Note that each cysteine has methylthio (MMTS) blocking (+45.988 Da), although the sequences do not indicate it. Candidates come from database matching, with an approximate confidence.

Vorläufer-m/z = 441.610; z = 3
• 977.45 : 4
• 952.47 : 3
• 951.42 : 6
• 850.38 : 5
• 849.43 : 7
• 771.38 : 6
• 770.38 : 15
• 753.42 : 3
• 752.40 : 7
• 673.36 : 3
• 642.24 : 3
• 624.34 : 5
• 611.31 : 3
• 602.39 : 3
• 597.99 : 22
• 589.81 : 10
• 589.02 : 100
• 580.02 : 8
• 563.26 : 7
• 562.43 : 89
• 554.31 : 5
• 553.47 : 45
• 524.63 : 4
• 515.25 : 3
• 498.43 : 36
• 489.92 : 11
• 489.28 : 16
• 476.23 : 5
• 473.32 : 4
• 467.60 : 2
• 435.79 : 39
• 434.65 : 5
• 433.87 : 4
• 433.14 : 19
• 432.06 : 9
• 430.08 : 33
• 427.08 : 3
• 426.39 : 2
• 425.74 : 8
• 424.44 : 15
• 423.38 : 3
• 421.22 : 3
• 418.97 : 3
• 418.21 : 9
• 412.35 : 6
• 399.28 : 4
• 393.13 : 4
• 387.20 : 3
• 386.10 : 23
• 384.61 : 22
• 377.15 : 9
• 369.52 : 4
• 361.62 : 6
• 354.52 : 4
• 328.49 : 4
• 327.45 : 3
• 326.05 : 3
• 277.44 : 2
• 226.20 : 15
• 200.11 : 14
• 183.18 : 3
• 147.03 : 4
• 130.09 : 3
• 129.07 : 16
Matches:
- AKKPKPAETPKK, 99%
Formula: C60H107N17O16; Monoisotopic mass: 1321.8082 Da; Cleavages seen: 8 of 11; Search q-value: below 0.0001; Organism: Bemisia tabaci; Observed mass: 1321.808 Da
Labelled peaks:
147.03 y1
473.32 y4
602.39 y5
673.36 y6
770.38 y7
386.10 y7^2
498.43 y9^2
562.43 y10^2
418.21 y11^3
200.11 b2
553.47 b5
425.74 b8^2
589.02 b11^2
129.07 y1-H2O
489.28 y9-H2O^2
183.18 b2-NH3
580.02 b11-H2O^2
377.15 y7-H2O^2 or y7-NH3^2
435.79 precursor-H2O^3
554.31 b5 iso1
771.38 y7 iso1

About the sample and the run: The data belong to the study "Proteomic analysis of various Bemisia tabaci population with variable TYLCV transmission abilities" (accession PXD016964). The sample material stems from Bemisia tabaci. The proteins had been digested by trypsin. Source instrument: LTQ Orbitrap Velos. MS2 resolution: low (0.5 m/z tolerance).